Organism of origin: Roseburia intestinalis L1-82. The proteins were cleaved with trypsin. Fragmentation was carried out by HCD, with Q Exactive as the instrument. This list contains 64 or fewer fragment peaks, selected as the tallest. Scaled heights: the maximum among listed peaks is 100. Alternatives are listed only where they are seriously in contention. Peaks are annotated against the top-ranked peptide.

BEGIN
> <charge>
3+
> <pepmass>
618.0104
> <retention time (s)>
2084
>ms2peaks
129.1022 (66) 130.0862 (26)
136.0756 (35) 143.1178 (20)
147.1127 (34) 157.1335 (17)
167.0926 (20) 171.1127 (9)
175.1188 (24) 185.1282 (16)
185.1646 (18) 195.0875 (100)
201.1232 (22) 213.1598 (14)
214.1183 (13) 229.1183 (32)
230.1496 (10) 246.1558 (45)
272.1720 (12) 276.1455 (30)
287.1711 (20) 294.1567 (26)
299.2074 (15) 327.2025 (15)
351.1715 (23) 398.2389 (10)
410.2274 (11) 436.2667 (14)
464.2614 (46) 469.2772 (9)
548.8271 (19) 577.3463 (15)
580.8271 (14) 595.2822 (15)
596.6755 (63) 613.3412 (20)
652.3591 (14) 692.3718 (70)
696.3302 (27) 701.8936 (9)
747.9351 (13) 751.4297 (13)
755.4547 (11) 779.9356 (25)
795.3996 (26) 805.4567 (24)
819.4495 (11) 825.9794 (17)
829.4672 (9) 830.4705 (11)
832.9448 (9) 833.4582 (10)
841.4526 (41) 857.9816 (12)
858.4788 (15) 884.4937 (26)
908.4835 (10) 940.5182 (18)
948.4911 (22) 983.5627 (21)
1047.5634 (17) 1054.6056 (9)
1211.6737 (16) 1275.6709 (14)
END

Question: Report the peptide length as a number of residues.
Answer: The peptide has 17 residues.

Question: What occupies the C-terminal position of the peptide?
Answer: That is lysine (K).

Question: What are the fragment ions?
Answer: 129.10: y1-18, 130.09: y1-17, 143.12: int GI-28, 147.11: y1, 167.09: a2, 171.11: int GI, 185.16: int IV-28, 195.09: b2, 201.12: int ID-28, 213.16: int IV, 214.12: int GVG, 229.12: int ID, 230.15: y2-64, 276.15: b3-18, 287.17: y3-64, 294.16: b3, 327.20: int GVGI, 410.23: y7^2, 436.27: a5, 464.26: b5, 548.83: y10-64^2, 577.35: b6, 580.83: y10^2, 596.68: precursor-64^3, 652.36: b12^2, 692.37: b7, 701.89: b13^2, 751.43: b14^2, 755.45: y7-64, 779.94: b15^2, 805.46: b8, 819.45: y7, 825.98: y16-64^2, 829.47: y15^2, 857.98: y16^2, 858.48: y16^2 M+1, 884.49: y8-64, 948.49: y8, 983.56: y9-64, 1047.56: y9, 1211.67: y11-64, 1275.67: y11

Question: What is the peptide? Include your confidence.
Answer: {"HGVGIIDIVENRVVGM[+15.9949]K": "confident"}

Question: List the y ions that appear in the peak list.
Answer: y1, y7, y8, y9, y10, y11, y15 and y16.

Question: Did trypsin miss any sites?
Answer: The sequence shows 1: after R12.

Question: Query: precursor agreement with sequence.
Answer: +3.1 ppm, based on a calculated m/z of 618.0085.

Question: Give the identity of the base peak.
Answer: For m/z 195.0875, the assignment is b2: the first 2 residues (HG), charge 1+.